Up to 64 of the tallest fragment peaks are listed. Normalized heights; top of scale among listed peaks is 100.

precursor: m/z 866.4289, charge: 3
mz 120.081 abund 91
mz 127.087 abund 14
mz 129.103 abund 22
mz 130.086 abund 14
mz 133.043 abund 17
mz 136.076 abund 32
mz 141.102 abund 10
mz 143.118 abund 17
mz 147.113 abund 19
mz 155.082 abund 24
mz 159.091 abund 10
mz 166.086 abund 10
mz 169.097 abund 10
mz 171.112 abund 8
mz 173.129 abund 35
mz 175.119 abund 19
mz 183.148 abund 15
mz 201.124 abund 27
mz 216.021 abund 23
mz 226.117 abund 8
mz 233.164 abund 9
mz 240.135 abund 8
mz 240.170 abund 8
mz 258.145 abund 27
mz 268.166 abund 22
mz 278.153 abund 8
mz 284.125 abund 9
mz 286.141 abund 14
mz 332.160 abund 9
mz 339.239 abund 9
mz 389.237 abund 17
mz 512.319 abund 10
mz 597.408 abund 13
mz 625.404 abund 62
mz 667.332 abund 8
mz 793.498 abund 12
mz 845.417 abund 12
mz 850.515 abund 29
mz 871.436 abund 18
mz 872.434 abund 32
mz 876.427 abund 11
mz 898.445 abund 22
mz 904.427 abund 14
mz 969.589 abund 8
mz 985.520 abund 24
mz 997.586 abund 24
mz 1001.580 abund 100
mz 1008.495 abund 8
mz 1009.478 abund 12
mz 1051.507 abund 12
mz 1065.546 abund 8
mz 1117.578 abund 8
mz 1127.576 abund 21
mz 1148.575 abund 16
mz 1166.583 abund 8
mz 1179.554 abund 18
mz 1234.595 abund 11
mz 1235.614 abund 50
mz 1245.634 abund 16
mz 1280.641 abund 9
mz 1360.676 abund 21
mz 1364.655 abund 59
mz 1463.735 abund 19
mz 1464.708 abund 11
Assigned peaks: 147.113 = y1, 389.237 = y3, 1065.546 = y9, 1166.583 = y10, 1280.641 = y11, 512.319 = b4, 625.404 = b5, 793.498 = b7, 850.515 = b8, 997.586 = b9, 129.103 = y1-H2O, 130.086 = y1-NH3, 258.145 = y2-H2O, 1148.575 = y10-H2O, 127.087 = b2-NH3 2+, 597.408 = a5, 969.589 = a9, 226.117 = internal PAG, 120.081 = Imm-F, 133.043 = Imm-C(cam)
Likeliest peptide: IREIIPAGFC(cam)C(cam)NTDDFISVLEK (fairly confident, 90%)
Mods: carbamidomethylation on C10 and carbamidomethylation on C11
Elemental formula: C114H181N29O36S2
Theoretical neutral mass: 2596.2665 Da
Intensity explained: 34%
Bonds covered: 10 of 21
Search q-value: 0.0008
Order taken from the database: I1-I4, P6-A7, D14-V19, L20-E21

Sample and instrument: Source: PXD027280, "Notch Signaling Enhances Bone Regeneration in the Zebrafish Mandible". Organism of origin: Danio rerio. The sample: material: regenerating mandible tissue. Digested with trypsin. The mass spectrometer was Q Exactive HF. The software merged each recognised isotope cluster into one peak at charge 1.